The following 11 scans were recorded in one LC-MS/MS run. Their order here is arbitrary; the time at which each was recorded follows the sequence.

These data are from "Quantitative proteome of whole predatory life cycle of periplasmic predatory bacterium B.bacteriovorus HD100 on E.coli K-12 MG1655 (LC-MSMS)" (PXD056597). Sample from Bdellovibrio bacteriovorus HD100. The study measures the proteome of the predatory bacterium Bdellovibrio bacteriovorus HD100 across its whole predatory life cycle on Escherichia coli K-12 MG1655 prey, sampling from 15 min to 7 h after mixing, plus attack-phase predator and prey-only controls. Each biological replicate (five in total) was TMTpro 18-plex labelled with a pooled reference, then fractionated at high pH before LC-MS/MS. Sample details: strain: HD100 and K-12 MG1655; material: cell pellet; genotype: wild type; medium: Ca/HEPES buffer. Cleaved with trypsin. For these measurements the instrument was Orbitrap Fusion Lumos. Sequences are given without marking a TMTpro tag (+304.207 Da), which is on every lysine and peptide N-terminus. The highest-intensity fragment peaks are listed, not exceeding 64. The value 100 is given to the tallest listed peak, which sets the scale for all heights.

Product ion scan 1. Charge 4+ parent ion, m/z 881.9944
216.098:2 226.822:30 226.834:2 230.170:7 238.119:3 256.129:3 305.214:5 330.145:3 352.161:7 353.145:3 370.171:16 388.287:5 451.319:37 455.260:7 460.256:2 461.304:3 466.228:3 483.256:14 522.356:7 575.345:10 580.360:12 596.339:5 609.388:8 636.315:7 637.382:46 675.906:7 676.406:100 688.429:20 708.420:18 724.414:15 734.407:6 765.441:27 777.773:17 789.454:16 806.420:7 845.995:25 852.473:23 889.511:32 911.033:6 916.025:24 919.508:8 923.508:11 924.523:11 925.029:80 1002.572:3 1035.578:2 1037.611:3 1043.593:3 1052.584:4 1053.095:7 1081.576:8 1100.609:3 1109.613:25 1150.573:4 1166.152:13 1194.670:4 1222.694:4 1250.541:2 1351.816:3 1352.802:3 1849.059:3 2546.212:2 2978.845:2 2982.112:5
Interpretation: SEDGIIKPEISAPGTNIISAASGAGEK (confidence 99%)
Ions assigned: y1 (451.32); y2 (580.36); y3 (637.38); y4 (708.42); y5 (765.44); y6 (852.47); y7 (923.51); y9 (1081.58); y10 (1194.67); b3 (636.32); b5 (806.42); b6 (919.51); b7 (1351.82); b7^2 (676.41); b9^2 (789.45); b10^2 (846.00); b11^2 (889.51); b12 (1849.06); b12^2 (925.03); b15^2 (1052.58); b16^2 (1109.61); b17^2 (1166.15); b18^2 (1222.69); b12-H2O^2 (916.03); b15-H2O^2 (1043.59); b16-H2O^2 (1100.61); int(TN) (216.10); int(SAP-H2O) (238.12); int(SAP) (256.13); int(PGTN) (370.17); int(PGTNI) (483.26); int(PGTNII) (596.34); tag ion (305.21)
Elution time: 77.7 minutes

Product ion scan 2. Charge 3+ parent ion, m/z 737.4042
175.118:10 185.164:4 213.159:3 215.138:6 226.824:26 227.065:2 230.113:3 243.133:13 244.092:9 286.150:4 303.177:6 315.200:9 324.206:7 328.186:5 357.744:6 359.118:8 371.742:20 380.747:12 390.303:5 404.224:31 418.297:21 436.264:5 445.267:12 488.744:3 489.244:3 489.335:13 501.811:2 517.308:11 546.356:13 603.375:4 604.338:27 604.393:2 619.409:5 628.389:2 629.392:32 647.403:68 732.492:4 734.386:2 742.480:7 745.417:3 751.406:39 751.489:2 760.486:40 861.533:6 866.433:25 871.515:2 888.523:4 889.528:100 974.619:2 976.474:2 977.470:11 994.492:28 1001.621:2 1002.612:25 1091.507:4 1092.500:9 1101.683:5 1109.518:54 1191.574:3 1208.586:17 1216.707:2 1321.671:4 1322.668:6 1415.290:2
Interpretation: IAGTLELVDQDFSITQR (confidence 99%)
Ions assigned: y1 (175.12); y2 (303.18); y3 (404.22); y4 (517.31); y5 (604.34); y6 (751.41); y7 (866.43); y8 (994.49); y9 (1109.52); y10 (1208.59); y11 (1321.67); b1 (418.30); b2 (489.34); b3 (546.36); b4 (647.40); b5 (760.49); b6 (889.53); b7 (1002.61); b8 (1101.68); b9 (1216.71); y2-NH3 (286.15); y6-NH3 (734.39); y8-H2O (976.47); y8-NH3 (977.47); y8-H2O^2 (488.74); y9-H2O (1091.51); y9-NH3 (1092.50); b4-H2O (629.39); b5-H2O (742.48); b6-H2O (871.52); a1 (390.30); a4 (619.41); a5 (732.49); a6 (861.53); a7 (974.62); int(LV-CO) (185.16); int(LV) (213.16); int(TL) (215.14); int(TQ) (230.11); int(LE) (243.13); int(DQ) (244.09); int(LVD) (328.19); int(DQD) (359.12); y11 13C (1322.67)
Elution time: 88.5 minutes

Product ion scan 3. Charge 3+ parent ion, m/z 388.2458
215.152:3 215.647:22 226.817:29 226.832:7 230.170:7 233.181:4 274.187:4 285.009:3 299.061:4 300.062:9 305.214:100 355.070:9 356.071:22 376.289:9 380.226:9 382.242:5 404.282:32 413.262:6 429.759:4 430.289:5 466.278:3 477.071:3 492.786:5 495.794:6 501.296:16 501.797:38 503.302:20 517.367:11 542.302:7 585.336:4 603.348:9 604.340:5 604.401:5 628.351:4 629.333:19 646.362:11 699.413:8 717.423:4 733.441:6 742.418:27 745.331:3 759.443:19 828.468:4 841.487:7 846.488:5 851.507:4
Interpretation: VLSEVRR (confidence 85%)
Ions assigned: y3 (430.29); y3^2 (215.65); y5 (646.36); y6 (759.44); y6^2 (380.23); b1 (404.28); b2 (517.37); b3 (604.40); b4 (733.44); y3-NH3 (413.26); y4-NH3 (542.30); y5-H2O (628.35); y5-NH3 (629.33); y6-NH3 (742.42); a1 (376.29); prec-H2O^3 (382.24); tag ion (305.21)
Elution time: 43.7 minutes

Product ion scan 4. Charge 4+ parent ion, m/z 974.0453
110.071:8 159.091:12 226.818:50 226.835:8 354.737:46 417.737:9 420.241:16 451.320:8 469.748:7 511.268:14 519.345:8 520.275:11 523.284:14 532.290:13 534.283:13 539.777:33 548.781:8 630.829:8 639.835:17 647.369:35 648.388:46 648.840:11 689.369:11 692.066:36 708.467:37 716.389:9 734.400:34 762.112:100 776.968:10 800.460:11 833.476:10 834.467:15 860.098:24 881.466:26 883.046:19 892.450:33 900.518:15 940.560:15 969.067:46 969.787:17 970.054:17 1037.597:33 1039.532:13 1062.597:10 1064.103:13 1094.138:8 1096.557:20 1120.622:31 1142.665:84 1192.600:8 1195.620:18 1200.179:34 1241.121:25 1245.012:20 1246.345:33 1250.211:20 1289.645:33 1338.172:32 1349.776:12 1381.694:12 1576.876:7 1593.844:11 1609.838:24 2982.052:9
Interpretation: DNISFGTGVTVVDPLHGDIVKPAEDTRK (confidence 99%)
Ions assigned: y1 (451.32); y3 (708.47); y3^2 (354.74); y7 (1120.62); y8^2 (776.97); y10^2 (883.05); y11^2 (940.56); y12^2 (969.07); y13^2 (1037.60); y13^3 (692.07); y14^2 (1094.14); y15^2 (1142.67); y15^3 (762.11); y16^2 (1200.18); y16^3 (800.46); y17^3 (833.48); y19^2 (1349.78); b1 (420.24); b2 (534.28); b3 (647.37); b4 (734.40); b5 (881.47); b7 (1039.53); b8 (1096.56); b9 (1195.62); b13 (1609.84); b4-H2O (716.39); prec-NH3^4 (969.79); H immonium (110.07)
Elution time: 75.8 minutes

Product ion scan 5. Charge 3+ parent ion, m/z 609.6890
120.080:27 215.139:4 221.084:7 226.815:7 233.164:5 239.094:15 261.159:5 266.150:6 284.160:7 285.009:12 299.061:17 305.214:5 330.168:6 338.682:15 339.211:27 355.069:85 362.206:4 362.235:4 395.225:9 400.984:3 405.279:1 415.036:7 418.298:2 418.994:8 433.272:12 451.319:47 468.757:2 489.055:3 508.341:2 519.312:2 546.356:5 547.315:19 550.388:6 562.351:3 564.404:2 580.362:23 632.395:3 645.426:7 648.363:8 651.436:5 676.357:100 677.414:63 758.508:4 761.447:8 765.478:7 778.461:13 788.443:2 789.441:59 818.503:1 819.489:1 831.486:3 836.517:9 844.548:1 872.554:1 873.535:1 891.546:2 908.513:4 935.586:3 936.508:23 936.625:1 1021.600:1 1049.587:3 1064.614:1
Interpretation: GANEIFLTPEK (confidence 99%)
Ions assigned: y1 (451.32); y2 (580.36); y3 (677.41); y3^2 (339.21); y4 (778.46); y5 (891.55); b1 (362.24); b2 (433.27); b3 (547.32); b4 (676.36); b5 (789.44); b6 (936.51); b7 (1049.59); y2-H2O (562.35); y5-H2O (873.54); a2 (405.28); a4 (648.36); a5 (761.45); a6 (908.51); a7 (1021.60); int(LT) (215.14); int(IF-CO) (233.16); int(IF) (261.16); int(FLT) (362.21); F immonium (120.08); tag ion (305.21)
Elution time: 70.9 minutes

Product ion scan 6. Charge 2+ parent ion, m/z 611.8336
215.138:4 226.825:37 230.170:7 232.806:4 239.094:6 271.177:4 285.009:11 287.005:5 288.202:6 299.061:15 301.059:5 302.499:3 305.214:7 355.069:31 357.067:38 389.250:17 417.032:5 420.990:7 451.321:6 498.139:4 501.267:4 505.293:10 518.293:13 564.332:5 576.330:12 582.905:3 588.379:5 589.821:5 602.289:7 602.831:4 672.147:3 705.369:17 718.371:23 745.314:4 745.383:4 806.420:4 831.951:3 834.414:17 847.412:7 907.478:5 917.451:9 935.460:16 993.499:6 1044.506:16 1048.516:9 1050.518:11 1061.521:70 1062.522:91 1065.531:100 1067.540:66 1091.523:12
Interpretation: AEAEETLR (confidence 99%)
Ions assigned: y2 (288.20); y3 (389.25); y4 (518.29); y6 (718.37); y7 (847.41); b2 (505.29); b3 (576.33); b4 (705.37); b5 (834.41); b6 (935.46); y2-NH3 (271.18); y4-NH3 (501.27); b6-H2O (917.45); a5 (806.42); prec-H2O^2 (602.83); tag ion (305.21)
Elution time: 38.2 minutes

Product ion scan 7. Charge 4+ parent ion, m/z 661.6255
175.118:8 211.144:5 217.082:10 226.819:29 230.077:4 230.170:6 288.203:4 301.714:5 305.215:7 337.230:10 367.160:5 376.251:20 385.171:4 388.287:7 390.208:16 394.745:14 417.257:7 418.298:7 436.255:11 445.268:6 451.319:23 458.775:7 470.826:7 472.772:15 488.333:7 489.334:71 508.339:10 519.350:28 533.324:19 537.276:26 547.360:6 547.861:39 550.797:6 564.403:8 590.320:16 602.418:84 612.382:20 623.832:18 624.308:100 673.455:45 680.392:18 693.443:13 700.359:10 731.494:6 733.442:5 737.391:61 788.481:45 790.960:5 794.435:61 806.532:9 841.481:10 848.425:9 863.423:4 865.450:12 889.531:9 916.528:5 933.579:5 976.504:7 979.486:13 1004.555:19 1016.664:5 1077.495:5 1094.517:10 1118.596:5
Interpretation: LDFNPATDELEGPKGK (confidence 99%)
Ions assigned: y1 (451.32); y2 (508.34); y3^2 (470.83); y4^2 (519.35); y5^2 (547.86); y6^2 (612.38); y8^2 (733.44); y9^2 (790.96); y10^2 (841.48); b1 (418.30); b2 (533.32); b3 (680.39); b4 (794.44); y12-H2O^2 (916.53); int(PATD) (385.17); tag ion (305.22)
Likely also present: ALLADTDNQLSFTNR [z=3] - y1 (175.12); y3 (390.21); b2 (489.33); y4 (537.28); b3 (602.42); y5 (624.31); b4 (673.46); y6 (737.39); b5 (788.48); y7 (865.45); b6 (889.53); y8 (979.49); b7 (1004.56); y9 (1094.52); b8 (1118.60)
Elution time: 72.2 minutes

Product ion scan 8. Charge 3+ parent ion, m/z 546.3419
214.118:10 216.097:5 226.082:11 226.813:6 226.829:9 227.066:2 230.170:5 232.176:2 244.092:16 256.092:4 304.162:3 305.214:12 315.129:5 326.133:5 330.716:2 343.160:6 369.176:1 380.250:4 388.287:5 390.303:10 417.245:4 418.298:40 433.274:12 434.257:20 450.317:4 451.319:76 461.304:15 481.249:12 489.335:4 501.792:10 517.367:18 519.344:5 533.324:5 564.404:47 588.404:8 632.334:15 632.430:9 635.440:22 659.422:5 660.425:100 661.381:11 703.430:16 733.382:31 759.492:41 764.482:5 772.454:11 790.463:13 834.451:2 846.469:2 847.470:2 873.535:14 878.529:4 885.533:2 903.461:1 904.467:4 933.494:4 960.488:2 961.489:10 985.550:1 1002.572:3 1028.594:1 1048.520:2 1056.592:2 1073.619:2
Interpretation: ELIVNEALK (confidence 99%)
Ions assigned: y1 (451.32); y2 (564.40); y3 (635.44); y4 (764.48); y5 (878.53); b1 (434.26); b3 (660.43); b4 (759.49); b5 (873.54); b6 (1002.57); b7 (1073.62); b6-NH3 (985.55); b7-NH3 (1056.59); a2 (519.34); a3 (632.43); int(VN) (214.12); int(NE-CO) (216.10); int(NE-H2O) (226.08); int(NE) (244.09); int(NEA) (315.13); int(VNE) (343.16); tag ion (305.21)
Likely also present: LVADSITSQLER [z=3] - y2 (304.16); y3 (417.25); b2 (517.37); b3 (588.40); y5 (632.33); b4 (703.43); y6 (733.38); b5 (790.46); y7 (846.47); y8 (933.49); y9 (1048.52)
Elution time: 72.9 minutes

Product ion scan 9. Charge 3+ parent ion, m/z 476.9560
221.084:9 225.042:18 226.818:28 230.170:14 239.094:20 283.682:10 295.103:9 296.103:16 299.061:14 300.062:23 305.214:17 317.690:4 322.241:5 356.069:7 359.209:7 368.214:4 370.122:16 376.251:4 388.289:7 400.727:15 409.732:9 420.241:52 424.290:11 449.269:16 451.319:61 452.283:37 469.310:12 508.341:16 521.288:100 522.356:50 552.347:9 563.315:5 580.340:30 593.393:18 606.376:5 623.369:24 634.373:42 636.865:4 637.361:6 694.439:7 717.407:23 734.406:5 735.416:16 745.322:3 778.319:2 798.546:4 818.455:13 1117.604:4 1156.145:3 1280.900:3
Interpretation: TDLTTAAK (confidence 98%)
Ions assigned: y1 (451.32); y2 (522.36); y3 (593.39); y4 (694.44); b2 (521.29); b3 (634.37); b4 (735.42); b4-H2O (717.41); b5-H2O (818.46); a3 (606.38); tag ion (305.21)
Elution time: 48.1 minutes

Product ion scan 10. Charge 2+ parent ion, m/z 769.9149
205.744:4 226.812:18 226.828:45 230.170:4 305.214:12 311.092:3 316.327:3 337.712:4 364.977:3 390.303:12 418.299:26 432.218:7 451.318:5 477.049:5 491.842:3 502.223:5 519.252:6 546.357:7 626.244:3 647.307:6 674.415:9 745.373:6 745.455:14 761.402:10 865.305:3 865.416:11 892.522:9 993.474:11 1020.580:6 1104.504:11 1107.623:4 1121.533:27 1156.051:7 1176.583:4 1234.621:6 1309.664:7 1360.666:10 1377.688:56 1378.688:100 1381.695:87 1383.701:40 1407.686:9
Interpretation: IQQAFQSQER (confidence 99%)
Ions assigned: y3 (432.22); y4 (519.25); y5 (647.31); y7 (865.42); y8 (993.47); y9 (1121.53); b1 (418.30); b2 (546.36); b3 (674.42); b4 (745.46); b5 (892.52); b6 (1020.58); y4-NH3 (502.22); y9-NH3 (1104.50); a1 (390.30); prec-NH3^2 (761.40); tag ion (305.21)
Elution time: 52.0 minutes

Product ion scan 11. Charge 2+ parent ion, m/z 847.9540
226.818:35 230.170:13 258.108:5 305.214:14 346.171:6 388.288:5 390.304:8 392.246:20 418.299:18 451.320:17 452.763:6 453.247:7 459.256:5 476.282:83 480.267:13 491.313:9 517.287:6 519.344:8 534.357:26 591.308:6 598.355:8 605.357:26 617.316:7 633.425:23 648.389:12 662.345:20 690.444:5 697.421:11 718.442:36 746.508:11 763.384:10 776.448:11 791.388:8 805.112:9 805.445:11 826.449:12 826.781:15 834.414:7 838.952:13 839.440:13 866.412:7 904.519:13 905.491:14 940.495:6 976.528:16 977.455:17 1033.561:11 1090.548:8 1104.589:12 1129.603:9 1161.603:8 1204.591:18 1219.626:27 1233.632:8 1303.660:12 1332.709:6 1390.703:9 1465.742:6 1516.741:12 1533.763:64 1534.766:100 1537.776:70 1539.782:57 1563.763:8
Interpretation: SVNIWEADLSTR (confidence 99%)
Ions assigned: y4 (476.28); y5 (591.31); y6 (662.35); y7 (791.39); y9 (1090.55); y10 (1204.59); y11 (1303.66); b1 (392.25); b2 (491.31); b3 (605.36); b4 (718.44); b5 (904.52); b6 (1033.56); b7 (1104.59); b8 (1219.63); b9 (1332.71); y3-NH3 (346.17); y4-NH3 (459.26); a4 (690.44); prec-H2O^2 (838.95); prec-NH3^2 (839.44); tag ion (305.21)
Likely also present: ITEQEAQEM[+15.9949]VDHLVM[+15.9949]K [z=3] - y1 (451.32); b2 (519.34); y2 (598.36); b3 (648.39); y3 (697.42); b4 (776.45); b5 (905.49); b6 (976.53); b8 (1233.63)
Elution time: 73.3 minutes